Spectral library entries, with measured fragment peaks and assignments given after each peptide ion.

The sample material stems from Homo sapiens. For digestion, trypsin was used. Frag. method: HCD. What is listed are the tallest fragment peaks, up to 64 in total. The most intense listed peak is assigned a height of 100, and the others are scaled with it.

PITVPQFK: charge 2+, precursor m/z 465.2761
101.07   1 = imm. Q
110.07   2
115.09   2
120.08   10 = imm. F
129.10   7 = y1-H2O+
130.09   3 = y1-NH3+
136.08   12
143.12   12
147.11   7 = y1+
166.09   1
171.11   4
173.13   2 = int TV-CO
175.12   3
183.15   87 = a2+
187.14   1 = int IT-CO
197.13   2 = int VP
198.12   2 = int PQ-CO
201.12   1 = int TV
211.14   17 = b2+
215.14   5 = int IT
226.12   22 = int PQ
243.13   3
260.20   2
268.17   1
276.17   2 = y2-H2O+
288.20   4
294.18   23 = y2+
312.19   9 = b3+
365.26   2
373.19   10 = int PQF
391.20   2
393.25   3 = b4-H2O+
404.23   2 = y3-H2O+
405.21   3 = y3-NH3+
411.26   2 = b4+
417.25   2
422.24   2 = y3+
438.31   2
456.27   3 = parent-H2O++
484.26   4
501.28   3 = y4-H2O+
502.27   2 = y4-NH3+
519.29   100 = y4+
525.34   4
532.27   5
618.36   8 = y5+
688.41   8
719.41   37 = y6+
759.46   5
814.48   2 = y7-H2O+
832.49   14 = y7+
Probability correct: 99%